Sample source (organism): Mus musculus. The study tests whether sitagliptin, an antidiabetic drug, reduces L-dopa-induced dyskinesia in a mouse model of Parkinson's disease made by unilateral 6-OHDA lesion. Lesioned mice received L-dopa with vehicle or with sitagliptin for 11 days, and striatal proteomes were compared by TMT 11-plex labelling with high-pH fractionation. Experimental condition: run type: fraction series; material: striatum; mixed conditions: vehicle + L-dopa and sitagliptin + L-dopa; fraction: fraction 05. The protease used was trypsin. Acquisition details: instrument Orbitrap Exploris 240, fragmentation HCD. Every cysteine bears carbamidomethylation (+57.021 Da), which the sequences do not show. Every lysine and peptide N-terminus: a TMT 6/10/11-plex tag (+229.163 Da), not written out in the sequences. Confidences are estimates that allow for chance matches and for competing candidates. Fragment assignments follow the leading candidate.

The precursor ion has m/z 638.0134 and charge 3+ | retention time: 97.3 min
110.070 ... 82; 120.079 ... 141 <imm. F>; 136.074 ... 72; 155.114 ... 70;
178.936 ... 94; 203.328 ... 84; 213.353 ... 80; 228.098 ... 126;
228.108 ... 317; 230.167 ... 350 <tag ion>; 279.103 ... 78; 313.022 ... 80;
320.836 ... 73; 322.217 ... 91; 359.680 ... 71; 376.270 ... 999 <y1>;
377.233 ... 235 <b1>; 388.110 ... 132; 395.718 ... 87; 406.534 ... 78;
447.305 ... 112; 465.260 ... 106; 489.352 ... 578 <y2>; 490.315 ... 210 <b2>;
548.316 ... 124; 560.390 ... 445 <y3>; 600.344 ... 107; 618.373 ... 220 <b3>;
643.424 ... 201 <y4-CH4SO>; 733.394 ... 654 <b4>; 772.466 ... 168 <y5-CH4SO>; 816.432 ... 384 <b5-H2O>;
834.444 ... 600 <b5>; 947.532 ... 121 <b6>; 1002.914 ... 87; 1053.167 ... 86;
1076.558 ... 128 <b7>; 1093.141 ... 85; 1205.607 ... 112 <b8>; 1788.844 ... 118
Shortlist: {"FLQDTIEEM(ox)ALK": 0.99}
Modified residues: oxidation on M9; Molecular formula: C80[13C]8H144N16[15N]2O26S; Mass error: -12.8 ppm; Species: Mus musculus; Neutral mass: 1911.018 Da; Order not fixed by the main ion series: none